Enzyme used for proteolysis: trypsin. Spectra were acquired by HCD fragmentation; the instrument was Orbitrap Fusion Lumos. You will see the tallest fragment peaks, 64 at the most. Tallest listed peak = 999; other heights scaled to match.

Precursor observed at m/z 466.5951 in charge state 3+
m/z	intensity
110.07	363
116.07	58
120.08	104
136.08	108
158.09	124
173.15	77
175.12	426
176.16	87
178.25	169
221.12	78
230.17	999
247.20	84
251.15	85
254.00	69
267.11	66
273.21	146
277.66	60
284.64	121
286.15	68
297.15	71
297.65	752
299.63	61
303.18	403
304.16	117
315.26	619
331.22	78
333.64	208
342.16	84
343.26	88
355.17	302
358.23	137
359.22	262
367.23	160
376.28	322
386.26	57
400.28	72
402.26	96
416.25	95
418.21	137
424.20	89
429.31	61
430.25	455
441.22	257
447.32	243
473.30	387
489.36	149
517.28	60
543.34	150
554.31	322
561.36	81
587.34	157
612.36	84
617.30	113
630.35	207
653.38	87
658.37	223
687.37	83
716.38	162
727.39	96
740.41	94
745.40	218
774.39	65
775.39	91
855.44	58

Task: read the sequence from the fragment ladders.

For the precursor at m/z 466.5951 in charge state 3+, the neutral mass is 1396.763 Da.

From a start of water plus a proton (19.018), the y ions read from the C-terminal end:
y1 175.12: +156.10 = R
y2 304.16: +129.04 = E
y3 441.22: +137.06 = H
y4 554.31: +113.09 = L/I
y5 653.38: +99.07 = V
y6 740.41: +87.03 = S
y7 855.44: +115.03 = tentatively D
MH+ exceeds the last y ion by 542.33, corresponding to an unresolved gap

b ladder, read from the N-terminal end, beginning with a proton (1.007):
b1 359.22: +358.21 = E with the terminal +229.16
b2 430.25: +71.03 = A
b3 543.34: +113.09 = L/I
b4 658.37: +115.03 = tentatively D
b5 745.40: +87.03 = S

Partial sequence: [+229.1629]-EAL[gap 115.03]SVLHER. Leu and Ile weigh the same, so both are written L.

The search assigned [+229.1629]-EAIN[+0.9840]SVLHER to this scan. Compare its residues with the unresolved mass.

N[+0.9840] weighs 115.027, for the gap of 115.03.
Peptide mass: 1396.751 Da (calculated).

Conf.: confident
Assigned peaks: y1 at 175.12, y2 at 304.16, y3 at 441.22, y3²⁺ at 221.12, y4 at 554.31, y4²⁺ at 277.66, y5 at 653.38, y6 at 740.41, y7 at 855.44, b1 at 359.22, b2 at 430.25, b3 at 543.34, b4 at 658.37, b5 at 745.40, y1-NH3 at 158.09, y2-H2O at 286.15, y3-NH3 at 424.20, b5-H2O at 727.39, a1 at 331.22, a2 at 402.26, imm H at 110.07, whole tag at 230.17